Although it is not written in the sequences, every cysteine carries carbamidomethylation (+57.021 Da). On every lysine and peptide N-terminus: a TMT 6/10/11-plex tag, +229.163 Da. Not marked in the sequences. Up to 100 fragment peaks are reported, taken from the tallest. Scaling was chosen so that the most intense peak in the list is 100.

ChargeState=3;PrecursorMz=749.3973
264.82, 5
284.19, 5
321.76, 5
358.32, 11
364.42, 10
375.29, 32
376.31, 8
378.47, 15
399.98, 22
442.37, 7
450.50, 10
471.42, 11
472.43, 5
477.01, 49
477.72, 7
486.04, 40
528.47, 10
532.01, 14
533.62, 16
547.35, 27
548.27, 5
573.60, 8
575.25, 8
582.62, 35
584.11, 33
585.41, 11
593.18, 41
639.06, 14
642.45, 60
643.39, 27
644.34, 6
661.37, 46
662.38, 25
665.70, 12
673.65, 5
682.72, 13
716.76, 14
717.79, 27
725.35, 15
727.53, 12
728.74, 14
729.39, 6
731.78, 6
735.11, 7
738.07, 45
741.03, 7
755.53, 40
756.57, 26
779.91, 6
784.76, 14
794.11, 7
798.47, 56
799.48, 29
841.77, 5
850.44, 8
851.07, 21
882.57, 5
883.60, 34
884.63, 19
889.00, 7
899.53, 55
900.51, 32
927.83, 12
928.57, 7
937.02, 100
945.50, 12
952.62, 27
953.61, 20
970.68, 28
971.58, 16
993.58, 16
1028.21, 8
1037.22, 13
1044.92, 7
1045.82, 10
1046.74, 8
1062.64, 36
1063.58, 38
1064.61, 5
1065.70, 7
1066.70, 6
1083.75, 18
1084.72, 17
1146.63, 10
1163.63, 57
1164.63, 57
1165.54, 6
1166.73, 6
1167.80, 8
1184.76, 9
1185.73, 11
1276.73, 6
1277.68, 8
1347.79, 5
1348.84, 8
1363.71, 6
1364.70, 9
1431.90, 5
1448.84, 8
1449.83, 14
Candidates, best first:
1. QIGGGIQSITYTHNGDISR (secure, 99%)
Modifications: only the fixed ones | Calculated mass: 2245.1654 Da | Matched intensity: 57% | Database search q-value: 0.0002 | Protein: DNA-directed RNA polymerase, mitochondrial (POLRMT, O00411) | Residues: 1090-1108 | Protein's organism: Homo sapiens | Order not shown by the fragments: G15-D16, I17-R19
Fragment annotation: 358.32 b1, 375.29 y3, 376.31 y3 iso1, 378.47 b6^2+, 399.98 y7^2+, 450.50 y8^2+, 471.42 b2, 472.43 b2 iso1, 486.04 b8^2+, 528.47 b3, 532.01 y9^2+, 533.62 b9-18^2+, 547.35 y5, 548.27 y5 iso1, 582.62 y10^2+, 584.11 b10-18^2+, 585.41 b4, 593.18 b10^2+, 639.06 y11^2+, 642.45 b5, 661.37 y6, 662.38 y6 iso1, 682.72 y12^2+, 727.53 a6, 755.53 b6, 798.47 y7, 799.48 y7 iso1, 850.44 b14^2+, 882.57 y8-17, 883.60 b7, 884.63 b7 iso1, 899.53 y8, 900.51 y8 iso1, 952.62 b8-18, 970.68 b8, 971.58 b8 iso1, 1062.64 y9, 1065.70 b9-18, 1083.75 b9, 1146.63 y10-17, 1163.63 y10, 1166.73 b10-18, 1184.76 b10, 1276.73 y11, 1347.79 b11, 1363.71 y12, 1448.84 b12

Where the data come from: Source species: Homo sapiens. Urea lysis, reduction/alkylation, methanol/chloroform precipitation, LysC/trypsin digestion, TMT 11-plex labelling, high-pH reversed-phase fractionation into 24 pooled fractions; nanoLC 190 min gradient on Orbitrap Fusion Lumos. Conditions of this sample: run type: fraction series; strain: Jurkat; material: cells; health: T-cell acute lymphoblastic leukemia cell line; time: 4 hours; tmt channels: vehicle (DMSO) x3, ALV1 1 µM, ALV2 1 µM; fraction: 15. Protease: trypsin. Recorded with CID fragmentation (instrument: Orbitrap Fusion Lumos). MS2 resolution: low (0.5 m/z tolerance).